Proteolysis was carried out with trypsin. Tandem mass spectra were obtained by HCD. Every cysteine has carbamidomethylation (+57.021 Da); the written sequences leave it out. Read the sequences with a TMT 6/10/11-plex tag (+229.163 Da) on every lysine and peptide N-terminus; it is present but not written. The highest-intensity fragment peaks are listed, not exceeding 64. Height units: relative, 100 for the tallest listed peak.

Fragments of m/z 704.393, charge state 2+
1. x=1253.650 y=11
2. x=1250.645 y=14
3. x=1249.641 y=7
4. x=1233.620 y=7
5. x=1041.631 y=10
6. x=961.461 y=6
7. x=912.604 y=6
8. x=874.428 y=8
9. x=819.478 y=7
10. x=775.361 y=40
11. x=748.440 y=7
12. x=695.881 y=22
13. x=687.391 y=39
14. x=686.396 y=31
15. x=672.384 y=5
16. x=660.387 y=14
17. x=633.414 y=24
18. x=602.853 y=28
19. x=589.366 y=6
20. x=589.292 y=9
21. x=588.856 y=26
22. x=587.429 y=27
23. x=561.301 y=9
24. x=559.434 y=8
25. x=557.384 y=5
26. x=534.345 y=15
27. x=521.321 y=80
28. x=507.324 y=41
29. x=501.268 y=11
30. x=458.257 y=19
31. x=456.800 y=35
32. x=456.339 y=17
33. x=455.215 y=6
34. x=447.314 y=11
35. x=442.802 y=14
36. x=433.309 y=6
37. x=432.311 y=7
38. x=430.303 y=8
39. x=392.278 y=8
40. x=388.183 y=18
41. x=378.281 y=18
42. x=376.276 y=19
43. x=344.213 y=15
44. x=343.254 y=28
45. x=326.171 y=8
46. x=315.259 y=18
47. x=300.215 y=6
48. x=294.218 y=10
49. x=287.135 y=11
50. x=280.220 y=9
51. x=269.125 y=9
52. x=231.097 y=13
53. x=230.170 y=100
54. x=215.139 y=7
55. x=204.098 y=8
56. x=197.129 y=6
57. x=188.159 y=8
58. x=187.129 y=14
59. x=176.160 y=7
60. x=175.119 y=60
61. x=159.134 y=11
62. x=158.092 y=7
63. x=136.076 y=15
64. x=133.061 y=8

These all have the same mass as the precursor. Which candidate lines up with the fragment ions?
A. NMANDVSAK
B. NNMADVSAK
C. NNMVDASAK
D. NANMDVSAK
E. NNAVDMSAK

It's B: NNMADVSAK.

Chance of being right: 90%
Assigned peaks: tag ion at 230.170, b1 at 344.213, y1 at 376.276, y2 at 447.314, b2 at 458.257, y3 at 534.345, a3 at 561.301, b3 at 589.292, y4 at 633.414, y5 at 748.440, b5 at 775.361, y6 at 819.478, b6 at 874.428, b7 at 961.461